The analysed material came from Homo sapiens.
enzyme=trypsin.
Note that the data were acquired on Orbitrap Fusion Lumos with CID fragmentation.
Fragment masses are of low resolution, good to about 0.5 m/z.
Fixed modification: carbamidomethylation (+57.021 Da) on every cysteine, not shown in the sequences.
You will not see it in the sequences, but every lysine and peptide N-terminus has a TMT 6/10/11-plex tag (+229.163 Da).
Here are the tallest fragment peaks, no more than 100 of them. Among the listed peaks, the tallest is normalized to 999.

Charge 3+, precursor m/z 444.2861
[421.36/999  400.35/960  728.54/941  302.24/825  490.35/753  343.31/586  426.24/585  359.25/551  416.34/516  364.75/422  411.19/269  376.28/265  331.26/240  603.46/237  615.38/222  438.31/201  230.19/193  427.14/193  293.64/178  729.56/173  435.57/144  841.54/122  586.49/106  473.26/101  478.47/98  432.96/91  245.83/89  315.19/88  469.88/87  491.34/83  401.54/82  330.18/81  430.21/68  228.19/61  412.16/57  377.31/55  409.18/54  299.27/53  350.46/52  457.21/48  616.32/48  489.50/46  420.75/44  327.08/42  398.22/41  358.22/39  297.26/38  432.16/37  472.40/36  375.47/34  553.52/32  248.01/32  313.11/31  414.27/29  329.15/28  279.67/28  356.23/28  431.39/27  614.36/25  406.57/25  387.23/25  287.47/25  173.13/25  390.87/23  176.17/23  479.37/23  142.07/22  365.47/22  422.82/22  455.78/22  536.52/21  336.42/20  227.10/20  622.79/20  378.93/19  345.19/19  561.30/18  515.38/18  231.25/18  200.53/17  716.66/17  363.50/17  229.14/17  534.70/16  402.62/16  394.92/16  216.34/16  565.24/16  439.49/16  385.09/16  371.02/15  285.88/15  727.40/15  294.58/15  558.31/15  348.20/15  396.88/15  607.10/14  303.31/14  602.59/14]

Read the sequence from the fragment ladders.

With m/z 444.2861 and charge 3+, the precursor has a neutral mass of 1329.836 Da.

In the y series, reading runs from the C-terminus and begins at water plus a proton (19.018):
y1 376.28: +357.26 = K(+229.16)
y2 490.35: +114.07 = N
y3 603.46: +113.11 = L/I
What remains between the final y ion and the whole peptide (MH+)? 727.38 = a gap, left open

The b ladder begins at 1.007 (a proton) and is read from the N-terminus:
b1 343.31: +342.30 = L/I with the terminal +229.16
b(n) 615.38: +272.07 = a gap, left open
b(n) 728.54: +113.16 = L/I
b(n) 841.54: +113.00 = L/I
Remaining mass between the last b ion and MH+ - H2O: 471.29 = possibly K(+229.16) + N (order not shown)

Combined: L[272.07]LLNK. These steps give only the mass of each gap. Each L may be isoleucine.

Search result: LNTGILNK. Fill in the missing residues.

NTG accounts for the 272.07 gap (calc. 272.112).
The whole peptide comes to 1329.839 Da, against 1329.836 measured.

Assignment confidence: 0.99
Peaks accounted for: 376.28 [y1]; 490.35 [y2]; 245.83 [y2^2+]; 603.46 [y3]; 302.24 [y3^2+]; 343.31 [b1]; 615.38 [b4]; 728.54 [b5]; 364.75 [b5^2+]; 841.54 [b6]; 421.36 [b6^2+]; 478.47 [b7^2+]; 473.26 [y2-17]; 586.49 [y3-17]; 359.25 [y4^2+ or y1-17]; 377.31 [y1 iso1]; 491.34 [y2 iso1]; 616.32 [b4 iso1]; 729.56 [b5 iso1]